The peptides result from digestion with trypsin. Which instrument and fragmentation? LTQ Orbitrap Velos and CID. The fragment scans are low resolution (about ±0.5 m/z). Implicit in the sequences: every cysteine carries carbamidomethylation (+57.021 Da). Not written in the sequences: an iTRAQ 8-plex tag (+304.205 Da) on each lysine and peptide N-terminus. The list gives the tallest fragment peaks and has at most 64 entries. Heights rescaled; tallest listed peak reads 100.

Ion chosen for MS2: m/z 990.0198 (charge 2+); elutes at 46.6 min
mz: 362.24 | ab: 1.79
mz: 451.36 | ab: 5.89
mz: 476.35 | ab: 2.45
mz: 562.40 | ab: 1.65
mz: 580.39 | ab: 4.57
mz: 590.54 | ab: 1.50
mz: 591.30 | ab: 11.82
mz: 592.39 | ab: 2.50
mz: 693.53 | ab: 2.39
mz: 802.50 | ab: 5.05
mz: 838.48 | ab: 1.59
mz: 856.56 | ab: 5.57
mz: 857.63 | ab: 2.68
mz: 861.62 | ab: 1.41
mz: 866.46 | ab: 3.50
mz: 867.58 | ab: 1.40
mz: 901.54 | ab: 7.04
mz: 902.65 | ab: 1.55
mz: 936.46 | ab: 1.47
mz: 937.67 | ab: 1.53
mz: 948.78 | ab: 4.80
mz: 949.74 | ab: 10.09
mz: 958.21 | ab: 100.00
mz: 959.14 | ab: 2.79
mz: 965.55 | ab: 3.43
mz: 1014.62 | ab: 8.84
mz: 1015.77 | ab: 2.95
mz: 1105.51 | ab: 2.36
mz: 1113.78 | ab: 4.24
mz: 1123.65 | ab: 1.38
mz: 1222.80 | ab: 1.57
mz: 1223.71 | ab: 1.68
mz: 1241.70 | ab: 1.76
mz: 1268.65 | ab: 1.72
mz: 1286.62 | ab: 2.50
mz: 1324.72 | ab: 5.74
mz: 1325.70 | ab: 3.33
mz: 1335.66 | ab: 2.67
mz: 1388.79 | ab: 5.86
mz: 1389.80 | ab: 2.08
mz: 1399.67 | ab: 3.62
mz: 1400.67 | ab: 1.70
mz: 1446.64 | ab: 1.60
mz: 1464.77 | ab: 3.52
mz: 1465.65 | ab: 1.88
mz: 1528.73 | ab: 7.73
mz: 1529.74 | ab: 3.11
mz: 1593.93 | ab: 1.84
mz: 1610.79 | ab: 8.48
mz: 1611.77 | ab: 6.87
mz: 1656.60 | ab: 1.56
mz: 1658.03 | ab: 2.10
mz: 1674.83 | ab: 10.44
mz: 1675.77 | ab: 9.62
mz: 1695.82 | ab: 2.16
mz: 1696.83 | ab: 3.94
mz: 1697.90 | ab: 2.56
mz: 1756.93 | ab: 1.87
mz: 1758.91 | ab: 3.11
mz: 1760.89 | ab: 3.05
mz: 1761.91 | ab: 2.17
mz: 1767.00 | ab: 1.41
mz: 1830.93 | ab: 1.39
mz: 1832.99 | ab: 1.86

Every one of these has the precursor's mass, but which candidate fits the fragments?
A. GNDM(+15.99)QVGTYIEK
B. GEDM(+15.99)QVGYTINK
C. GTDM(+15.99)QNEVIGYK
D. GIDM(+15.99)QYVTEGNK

The peptide is GNDM(+15.99)QVGTYIEK (A). Matched fragment ions of the b and y series: 17 for A, 3 for B, 3 for C and 6 for D.

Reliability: 99%
Matched peaks: b1 362.24, y1 451.36, b2 476.35, y2 580.39, b3 591.30, b3 isotope 592.39, y3 693.53, y4 856.56, y4 isotope 857.63, b5 866.46, b5 isotope 867.58, b6 965.55, y6 1014.62, y6 isotope 1015.77, b8-H2O 1105.51, y7 1113.78, b8 1123.65, y8-H2O 1223.71, b9-H2O 1268.65, b9 1286.62, y9 1388.79, y9 isotope 1389.80, b10 1399.67, b10 isotope 1400.67, b11 1528.73, b11 isotope 1529.74